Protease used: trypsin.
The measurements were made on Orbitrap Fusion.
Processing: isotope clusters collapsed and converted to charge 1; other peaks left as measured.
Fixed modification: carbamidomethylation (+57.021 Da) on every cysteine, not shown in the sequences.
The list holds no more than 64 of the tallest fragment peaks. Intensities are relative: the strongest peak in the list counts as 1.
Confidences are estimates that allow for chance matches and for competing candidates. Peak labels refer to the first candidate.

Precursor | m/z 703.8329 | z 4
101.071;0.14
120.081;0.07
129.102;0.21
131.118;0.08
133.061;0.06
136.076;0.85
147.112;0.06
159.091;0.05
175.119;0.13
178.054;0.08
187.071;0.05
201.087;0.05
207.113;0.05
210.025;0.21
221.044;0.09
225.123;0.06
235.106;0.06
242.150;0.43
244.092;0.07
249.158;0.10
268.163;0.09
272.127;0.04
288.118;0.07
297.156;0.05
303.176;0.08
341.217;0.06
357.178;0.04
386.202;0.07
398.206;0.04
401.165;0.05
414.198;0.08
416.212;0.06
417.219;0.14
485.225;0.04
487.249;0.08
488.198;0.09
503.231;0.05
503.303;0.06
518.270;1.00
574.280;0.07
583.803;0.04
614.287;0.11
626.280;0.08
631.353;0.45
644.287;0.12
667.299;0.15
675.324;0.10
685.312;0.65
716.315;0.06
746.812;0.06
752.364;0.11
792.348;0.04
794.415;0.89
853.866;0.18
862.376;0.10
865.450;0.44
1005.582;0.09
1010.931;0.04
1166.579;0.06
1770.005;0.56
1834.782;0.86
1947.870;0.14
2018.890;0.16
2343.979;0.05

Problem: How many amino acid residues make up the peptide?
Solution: It contains 24 residues.

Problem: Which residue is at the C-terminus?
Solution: Arginine, i.e. R.

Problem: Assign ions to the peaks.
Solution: [(175.12, "y1"), (303.18, "y2"), (417.22, "y3"), (518.27, "y4"), (631.35, "y5"), (794.42, "y6"), (865.45, "y7"), (187.07, "b2"), (386.20, "b4"), (792.35, "b7"), (746.81, "b13(2+)"), (853.87, "b15(2+)"), (1834.78, "b16"), (1947.87, "b17"), (2018.89, "b18"), (297.16, "b3-H2O"), (207.11, "internal-AY-CO"), (235.11, "internal-AY"), (242.15, "internal-QL"), (244.09, "internal-QD"), (357.18, "internal-DQL"), (101.07, "immonium Q"), (136.08, "immonium Y")]

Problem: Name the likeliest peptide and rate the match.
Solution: ADKAYQDGEDQRDVDQLAYLTNQR
Posterior probability: 99%

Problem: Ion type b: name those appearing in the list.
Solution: b2, b4, b7, b13, b15, b16, b17 and b18.

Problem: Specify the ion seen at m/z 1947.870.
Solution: The annotation at m/z 1947.870 is b17, which stands for the first 17 residues (ADKAYQDGEDQRDVDQL), charge 1+.